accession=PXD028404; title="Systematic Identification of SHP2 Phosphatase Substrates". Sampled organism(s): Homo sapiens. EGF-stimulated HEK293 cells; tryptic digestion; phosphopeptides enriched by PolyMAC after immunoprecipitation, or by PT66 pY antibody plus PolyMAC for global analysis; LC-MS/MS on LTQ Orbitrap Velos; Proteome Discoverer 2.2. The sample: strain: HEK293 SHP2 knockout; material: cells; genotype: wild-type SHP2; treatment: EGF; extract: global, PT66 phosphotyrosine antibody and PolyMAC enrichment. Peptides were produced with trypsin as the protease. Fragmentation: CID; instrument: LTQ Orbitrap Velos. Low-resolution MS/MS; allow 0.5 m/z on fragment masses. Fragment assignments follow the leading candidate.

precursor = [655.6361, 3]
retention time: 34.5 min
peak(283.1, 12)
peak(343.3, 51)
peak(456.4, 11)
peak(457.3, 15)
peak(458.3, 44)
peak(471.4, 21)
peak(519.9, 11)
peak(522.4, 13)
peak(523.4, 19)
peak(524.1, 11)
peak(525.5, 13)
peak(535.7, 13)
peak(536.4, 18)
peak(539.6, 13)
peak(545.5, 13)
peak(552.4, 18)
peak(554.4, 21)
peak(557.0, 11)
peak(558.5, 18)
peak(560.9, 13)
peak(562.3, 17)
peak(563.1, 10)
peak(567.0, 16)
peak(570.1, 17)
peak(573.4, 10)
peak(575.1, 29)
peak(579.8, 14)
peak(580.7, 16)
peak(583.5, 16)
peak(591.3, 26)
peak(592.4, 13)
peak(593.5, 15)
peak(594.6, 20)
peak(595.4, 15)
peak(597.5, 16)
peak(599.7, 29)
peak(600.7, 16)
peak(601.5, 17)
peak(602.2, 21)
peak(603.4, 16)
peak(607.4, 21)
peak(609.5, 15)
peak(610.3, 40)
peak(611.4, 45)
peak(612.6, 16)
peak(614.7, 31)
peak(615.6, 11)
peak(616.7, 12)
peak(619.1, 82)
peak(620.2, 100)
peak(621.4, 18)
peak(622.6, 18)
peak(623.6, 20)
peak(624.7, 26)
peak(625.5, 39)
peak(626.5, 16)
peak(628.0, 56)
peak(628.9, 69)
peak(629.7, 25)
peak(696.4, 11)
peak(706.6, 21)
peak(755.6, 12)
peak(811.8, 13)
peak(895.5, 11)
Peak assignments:
* 343.3 = y(3)
* 625.5 = b(8)
* 554.4 = b(7)
* 706.6 = y(13) 2+
* 607.4 = b(8)-H2O
* 626.5 = b(8) 13C
* 755.6 = b(16) 2+
* 696.4 = b(9)
* 895.5 = b(11)
* 456.4 = y(4)
Match: GPEAAGAAAAQQGGY[+79.9663]EIPAR
Certainty: 90%
Modifications: phosphorylation on Y15 | Molecular formula: C80H126N25O31P | Calculated mass: 1963.8789 Da | Bond coverage: 6 of 19 | Protein match: Kinesin light chain 3 (KLC3, Q6P597) | Location: 187-206 | Precursor neutral mass: 1963.886 Da